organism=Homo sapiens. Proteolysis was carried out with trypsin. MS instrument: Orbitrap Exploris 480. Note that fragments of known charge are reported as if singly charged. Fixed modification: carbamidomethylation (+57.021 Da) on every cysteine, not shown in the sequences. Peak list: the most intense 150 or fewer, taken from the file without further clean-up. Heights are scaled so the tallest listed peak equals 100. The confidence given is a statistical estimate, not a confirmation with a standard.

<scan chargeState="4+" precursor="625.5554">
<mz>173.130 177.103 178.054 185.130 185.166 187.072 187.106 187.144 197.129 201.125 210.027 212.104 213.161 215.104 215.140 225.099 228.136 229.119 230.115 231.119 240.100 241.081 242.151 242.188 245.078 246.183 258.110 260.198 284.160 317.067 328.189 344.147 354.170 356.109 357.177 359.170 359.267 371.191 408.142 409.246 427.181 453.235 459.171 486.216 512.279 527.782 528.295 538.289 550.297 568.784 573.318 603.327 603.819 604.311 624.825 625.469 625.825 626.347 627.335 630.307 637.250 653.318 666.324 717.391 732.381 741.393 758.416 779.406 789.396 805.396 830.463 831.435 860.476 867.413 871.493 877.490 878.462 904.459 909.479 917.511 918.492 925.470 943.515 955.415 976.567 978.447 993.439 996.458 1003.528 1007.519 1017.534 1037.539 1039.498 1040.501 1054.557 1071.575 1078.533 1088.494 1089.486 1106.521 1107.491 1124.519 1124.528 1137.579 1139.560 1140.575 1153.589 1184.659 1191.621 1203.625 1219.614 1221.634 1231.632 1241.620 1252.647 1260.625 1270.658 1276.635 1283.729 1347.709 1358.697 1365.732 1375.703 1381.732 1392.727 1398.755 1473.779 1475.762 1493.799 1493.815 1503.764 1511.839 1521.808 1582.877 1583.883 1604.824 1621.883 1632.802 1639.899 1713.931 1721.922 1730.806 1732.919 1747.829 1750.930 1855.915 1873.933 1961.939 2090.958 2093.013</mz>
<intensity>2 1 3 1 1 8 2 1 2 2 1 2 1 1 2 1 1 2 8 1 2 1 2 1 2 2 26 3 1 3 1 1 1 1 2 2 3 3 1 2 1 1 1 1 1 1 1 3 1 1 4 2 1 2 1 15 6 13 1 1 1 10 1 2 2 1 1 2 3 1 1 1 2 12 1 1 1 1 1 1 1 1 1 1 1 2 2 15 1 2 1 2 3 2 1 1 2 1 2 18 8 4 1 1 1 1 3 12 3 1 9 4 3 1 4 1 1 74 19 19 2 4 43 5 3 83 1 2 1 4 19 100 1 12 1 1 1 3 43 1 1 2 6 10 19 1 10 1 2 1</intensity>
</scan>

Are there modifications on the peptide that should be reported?
The answer is no.

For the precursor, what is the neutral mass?
2498.192 Da, calculated as (m/z − 1.00728) × 4.

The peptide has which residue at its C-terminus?
It is lysine (K).

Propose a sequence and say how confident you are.
RSDYDREALLGVQEDVDEYVK
How sure: 0.99

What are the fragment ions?
- y2, 246.183
- y3, 409.246
- y4, 538.289
- y5, 653.318
- y7, 867.413
- y8, 996.458
- y9, 1124.519
- b3, 359.170
- b8, 993.439
- b9, 1106.521
- b10, 1219.614
- b11, 1276.635
- b12, 1375.703
- b13, 1503.764
- b14, 1632.802
- b15, 1747.829
- b17, 1961.939
- b18, 2090.958
- y8-18, 978.447
- y9-17, 1107.491
- b11-17^2, 630.307
- b15-17, 1730.806
- a9, 1078.533
- a10, 1191.621
- a12, 1347.709
- a13, 1475.762
- int. EDV, 344.147
- int. VQE, 357.177
- int. DEY, 408.142
- int. EDVD, 459.171

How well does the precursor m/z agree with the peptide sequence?
theoretical_mz=625.5554; error=0.0 ppm.

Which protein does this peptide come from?
Reticulocalbin-2 (RCN2, Q14257), residues 36 to 56.

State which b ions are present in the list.
b3, b8, b9, b10, b11, b12, b13, b14, b15, b17 and b18.

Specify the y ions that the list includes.
y2, y3, y4, y5, y7, y8 and y9.